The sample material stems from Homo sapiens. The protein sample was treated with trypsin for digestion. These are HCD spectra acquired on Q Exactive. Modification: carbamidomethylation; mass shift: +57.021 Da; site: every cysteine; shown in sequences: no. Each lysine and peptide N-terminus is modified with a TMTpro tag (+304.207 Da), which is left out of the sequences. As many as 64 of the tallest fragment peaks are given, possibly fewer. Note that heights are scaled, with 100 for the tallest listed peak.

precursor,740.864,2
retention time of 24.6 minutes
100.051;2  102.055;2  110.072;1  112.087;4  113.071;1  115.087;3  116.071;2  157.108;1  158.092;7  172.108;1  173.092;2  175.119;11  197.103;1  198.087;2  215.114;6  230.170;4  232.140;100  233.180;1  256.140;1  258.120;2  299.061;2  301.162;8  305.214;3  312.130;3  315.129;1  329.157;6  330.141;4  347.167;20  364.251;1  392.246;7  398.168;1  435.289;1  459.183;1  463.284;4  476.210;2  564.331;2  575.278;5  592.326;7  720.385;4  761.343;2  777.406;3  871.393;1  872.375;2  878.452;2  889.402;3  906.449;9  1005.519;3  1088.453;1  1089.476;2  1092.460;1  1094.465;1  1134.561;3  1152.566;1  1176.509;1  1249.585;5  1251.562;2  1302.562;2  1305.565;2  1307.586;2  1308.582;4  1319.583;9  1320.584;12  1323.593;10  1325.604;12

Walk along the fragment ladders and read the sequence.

The uncharged mass of the precursor at m/z 740.864 (2+) is 1479.713 Da.

y series, C-terminal residue first, counted from water plus a proton (19.018):
y1 175.119: +156.101 = R
y2 232.140: +57.021 = G
y3 347.167: +115.027 = a mass that would fit D
y4 476.210: +129.043 = E
y5 575.278: +99.068 = V
y(n) 761.343: +186.065 = a gap that may be W, or A + D, or E + G (this step gives no order)
y(n) 889.402: +128.059 = Q
y(n) 1089.476: +200.074 = a gap that may be A + E (this step gives no order)
Interval from the last y ion to the full peptide (MH+): 391.24 = S with the terminal +304.21

With a proton (1.007) as the starting point, the b ladder from the N-terminus reads:
b1 392.246: +391.239 = S with the terminal +304.21
b2 463.284: +71.038 = A
b3 592.326: +129.042 = E
b4 720.385: +128.059 = Q
b5 777.406: +57.021 = G
b6 906.449: +129.043 = E
b7 1005.519: +99.070 = V
b8 1134.561: +129.042 = E
b9 1249.585: +115.024 = a mass that would fit D
MH+ - H2O - last b ion: 213.13 = a gap that may be G + R, or N + V (this step gives no order)

Partial sequence: SAEQGEVE<gap 115.024>GR.

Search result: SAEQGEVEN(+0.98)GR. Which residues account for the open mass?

N(+0.98) accounts for the 115.024 gap (calc. 115.027).
The peptide's calculated mass is 1479.713 Da.

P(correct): 99%
Ions assigned:
E immonium: 102.055
R-NH3 immonium: 112.087
y1-H2O: 157.108
y1-NH3: 158.092
y1: 175.119
y2-NH3: 215.114
y2: 232.140
whole tag: 305.214
int(EQG): 315.129
y3-H2O: 329.157
y3-NH3: 330.141
y3: 347.167
a1: 364.251
b1: 392.246
a2: 435.289
y4-NH3: 459.183
b2: 463.284
y4: 476.210
a3: 564.331
y5: 575.278
b3: 592.326
b4: 720.385
y7: 761.343
b5: 777.406
y8-H2O: 871.393
y8-NH3: 872.375
a6: 878.452
y8: 889.402
b6: 906.449
b7: 1005.519
y10: 1089.476
b8: 1134.561
b9: 1249.585